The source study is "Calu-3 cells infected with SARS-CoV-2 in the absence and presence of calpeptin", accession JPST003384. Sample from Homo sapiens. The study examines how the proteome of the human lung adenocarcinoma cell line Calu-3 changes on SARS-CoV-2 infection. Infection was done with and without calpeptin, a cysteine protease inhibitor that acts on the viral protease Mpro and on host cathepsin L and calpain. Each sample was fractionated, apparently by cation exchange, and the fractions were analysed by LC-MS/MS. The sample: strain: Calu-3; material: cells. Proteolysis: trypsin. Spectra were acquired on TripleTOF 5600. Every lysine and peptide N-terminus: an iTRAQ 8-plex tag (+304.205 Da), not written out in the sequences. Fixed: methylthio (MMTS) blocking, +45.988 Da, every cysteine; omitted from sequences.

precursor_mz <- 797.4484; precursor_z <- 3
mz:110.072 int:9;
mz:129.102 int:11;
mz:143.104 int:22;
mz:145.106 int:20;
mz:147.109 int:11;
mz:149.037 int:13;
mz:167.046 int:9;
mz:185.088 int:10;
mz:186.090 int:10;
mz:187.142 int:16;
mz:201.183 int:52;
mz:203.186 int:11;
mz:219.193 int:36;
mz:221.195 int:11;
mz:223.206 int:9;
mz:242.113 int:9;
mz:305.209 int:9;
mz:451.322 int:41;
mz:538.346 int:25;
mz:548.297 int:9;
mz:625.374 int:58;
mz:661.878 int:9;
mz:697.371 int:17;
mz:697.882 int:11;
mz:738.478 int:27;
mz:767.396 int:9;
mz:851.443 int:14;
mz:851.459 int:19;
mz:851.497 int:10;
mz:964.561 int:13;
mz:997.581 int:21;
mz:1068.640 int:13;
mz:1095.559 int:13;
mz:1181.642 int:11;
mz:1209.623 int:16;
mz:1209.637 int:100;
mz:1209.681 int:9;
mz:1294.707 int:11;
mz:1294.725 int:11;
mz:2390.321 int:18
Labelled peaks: [(451.32, "y1"), (538.35, "y2"), (548.30, "b6^2+"), (625.37, "y3"), (697.37, "b9^2+"), (738.48, "y4"), (767.40, "b11-H2O^2+"), (851.46, "b4"), (964.56, "b5"), (997.58, "y7"), (1068.64, "y8"), (1181.64, "a7"), (1209.64, "b7"), (2390.32, "prec")]
Potential peptides:
1. FRQDLMNIAGTTLSSK | firm
Chemical formula: C90[13C]14H176N28[15N]2O31S
Precursor mass error: -0.6 ppm
Matched intensity: 50%
Source protein: T-complex protein 1 subunit beta (CCT2, P78371)
Order not shown by the fragments: F1-D4, G10-T12